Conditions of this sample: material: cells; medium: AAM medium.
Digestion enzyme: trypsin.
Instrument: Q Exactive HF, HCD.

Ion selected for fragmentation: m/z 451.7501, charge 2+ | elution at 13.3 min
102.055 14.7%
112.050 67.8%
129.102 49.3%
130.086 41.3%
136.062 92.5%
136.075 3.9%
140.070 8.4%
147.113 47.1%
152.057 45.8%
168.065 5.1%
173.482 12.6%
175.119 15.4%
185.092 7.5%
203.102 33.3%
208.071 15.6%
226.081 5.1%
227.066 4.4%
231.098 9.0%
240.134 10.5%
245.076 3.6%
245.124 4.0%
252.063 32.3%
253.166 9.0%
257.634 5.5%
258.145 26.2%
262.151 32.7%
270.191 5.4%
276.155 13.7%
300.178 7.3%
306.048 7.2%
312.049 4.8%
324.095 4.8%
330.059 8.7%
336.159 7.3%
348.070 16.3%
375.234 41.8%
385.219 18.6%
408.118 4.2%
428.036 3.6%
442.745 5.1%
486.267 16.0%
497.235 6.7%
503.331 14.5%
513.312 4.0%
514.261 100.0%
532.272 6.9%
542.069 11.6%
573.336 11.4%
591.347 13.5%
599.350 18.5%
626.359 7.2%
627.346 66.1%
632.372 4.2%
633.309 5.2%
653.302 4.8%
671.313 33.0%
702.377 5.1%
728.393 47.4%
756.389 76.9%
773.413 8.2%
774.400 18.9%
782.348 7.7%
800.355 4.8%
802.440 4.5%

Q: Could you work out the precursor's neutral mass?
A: The m/z less the proton mass (1.00728), all multiplied by 2, is 901.486 Da.

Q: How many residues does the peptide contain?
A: It contains 7 residues.

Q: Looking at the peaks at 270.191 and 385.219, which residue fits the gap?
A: A difference of 115.028 is observed; it matches aspartate (D), residue mass 115.027.

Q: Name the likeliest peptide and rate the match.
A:
1. LRDEIEK - 95%

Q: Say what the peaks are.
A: 514.261: b4, 756.389: b6, 627.346: b5, 129.102: y1-H2O, 728.393: a6, 147.113: y1, 130.086: y1-NH3, 258.145: y2-H2O, 385.219: b3, 599.350: a5, 486.267: a4, 102.055: Imm-E, 276.155: y2, 253.166: b2-NH3, 497.235: b4-NH3, 257.634: b4(2+), 270.191: b2, 633.309: y5, 442.745: p-H2O(2+)